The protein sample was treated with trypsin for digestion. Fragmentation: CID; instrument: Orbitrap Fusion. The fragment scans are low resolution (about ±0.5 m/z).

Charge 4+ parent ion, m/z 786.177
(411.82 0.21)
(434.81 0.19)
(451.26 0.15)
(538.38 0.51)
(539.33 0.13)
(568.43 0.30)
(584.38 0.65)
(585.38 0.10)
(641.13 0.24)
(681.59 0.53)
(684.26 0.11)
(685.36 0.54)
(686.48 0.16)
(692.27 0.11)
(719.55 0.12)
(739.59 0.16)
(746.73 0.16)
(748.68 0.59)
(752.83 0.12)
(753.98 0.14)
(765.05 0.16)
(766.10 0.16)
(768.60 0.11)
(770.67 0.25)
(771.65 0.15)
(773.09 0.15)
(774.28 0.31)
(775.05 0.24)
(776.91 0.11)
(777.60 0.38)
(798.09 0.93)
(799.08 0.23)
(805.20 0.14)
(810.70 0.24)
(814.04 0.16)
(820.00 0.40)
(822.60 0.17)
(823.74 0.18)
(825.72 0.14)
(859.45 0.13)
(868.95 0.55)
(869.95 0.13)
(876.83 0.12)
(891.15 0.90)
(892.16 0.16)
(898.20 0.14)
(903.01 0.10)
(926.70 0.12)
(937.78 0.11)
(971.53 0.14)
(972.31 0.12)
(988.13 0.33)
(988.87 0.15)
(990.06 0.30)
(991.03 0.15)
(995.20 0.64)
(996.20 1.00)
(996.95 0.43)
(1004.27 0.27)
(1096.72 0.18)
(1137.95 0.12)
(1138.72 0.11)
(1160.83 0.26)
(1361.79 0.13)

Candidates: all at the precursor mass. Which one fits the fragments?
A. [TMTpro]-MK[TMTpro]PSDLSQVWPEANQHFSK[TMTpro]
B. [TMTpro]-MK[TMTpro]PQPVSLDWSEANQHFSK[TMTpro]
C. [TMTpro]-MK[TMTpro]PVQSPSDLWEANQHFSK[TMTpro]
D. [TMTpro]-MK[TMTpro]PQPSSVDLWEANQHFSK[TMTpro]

Answer: A
b and y ion matches: 26 for A, 16 for B, 15 for C and 15 for D.

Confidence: 99%
Fragment ions: 798.09 (b9^2) | 891.15 (b10^2) | 584.38 (b5^2) | 995.20 (b12-H2O^2) | 748.68 (b8^2) | 868.95 (b17^3) | 685.36 (y3) | 681.59 (y9^2) | 538.38 (y2) | 820.00 (b16^3) | 988.13 (y14^2) | 774.28 (y10^2) | 568.43 (y7^2) | 1004.27 (b12^2) | 1160.83 (b15^2) | 641.13 (b6^2) | 411.82 (y4^2) | 434.81 (b2^2) | 1096.72 (b14^2) | 822.60 (y4) | 686.48 (y3 isotope) | 451.26 (y1) | 539.33 (y2 isotope) | 1361.79 (y9) | 1137.95 (y17^2) | 903.01 (y18^3)